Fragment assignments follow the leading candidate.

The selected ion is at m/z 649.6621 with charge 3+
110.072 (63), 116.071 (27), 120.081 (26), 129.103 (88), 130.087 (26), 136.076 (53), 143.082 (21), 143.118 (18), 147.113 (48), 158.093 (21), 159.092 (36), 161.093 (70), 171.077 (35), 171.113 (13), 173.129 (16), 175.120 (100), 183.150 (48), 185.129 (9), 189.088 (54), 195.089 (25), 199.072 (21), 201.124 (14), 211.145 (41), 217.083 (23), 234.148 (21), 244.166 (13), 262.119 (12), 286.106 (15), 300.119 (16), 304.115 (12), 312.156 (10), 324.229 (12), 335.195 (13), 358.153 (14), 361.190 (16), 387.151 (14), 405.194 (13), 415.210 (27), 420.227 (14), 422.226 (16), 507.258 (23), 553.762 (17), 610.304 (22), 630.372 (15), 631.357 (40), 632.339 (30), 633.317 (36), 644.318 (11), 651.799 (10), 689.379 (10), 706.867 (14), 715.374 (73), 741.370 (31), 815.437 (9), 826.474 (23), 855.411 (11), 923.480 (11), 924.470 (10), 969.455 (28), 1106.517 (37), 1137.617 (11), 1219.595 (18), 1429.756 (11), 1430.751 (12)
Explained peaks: {"y1": 147.113, "y2": 234.148, "y3": 420.227, "y4": 507.258, "y5": 644.318, "y6": 741.370, "y7": 855.411, "y8": 969.455, "y9": 1106.517, "y9^2": 553.762, "y10": 1219.595, "y10^2": 610.304, "y12^2": 715.374, "y14^2": 815.437, "y16^2": 923.480, "b2": 189.088, "y1-18": 129.103, "y1-17": 130.087, "y12-17^2": 706.867, "b2-18": 171.077, "b3-18": 300.119, "b4-18": 387.151, "a2": 161.093, "int. SL-28": 173.129, "int. LP-28": 183.150, "int. SE-18": 199.072, "int. SL": 201.124, "int. LP": 211.145, "int. SE": 217.083, "int. SES-18": 286.106, "int. SES": 304.115, "int. LPI": 324.229, "int. PILHNN": 689.379, "immonium H": 110.072, "immonium W": 159.092}
Possible peptides:
* TSESLPILHNNPHSWSK 0.99
Formula: C86H131N25O27 | Theoretical neutral mass: 1945.9646 Da | Precursor error: -0.1 ppm | Bonds covered: 14 of 16 | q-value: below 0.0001 | Order not fixed by the main ion series: S4-L5, P6-I7

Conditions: The digestion used trypsin. Fragment ions were generated by HCD.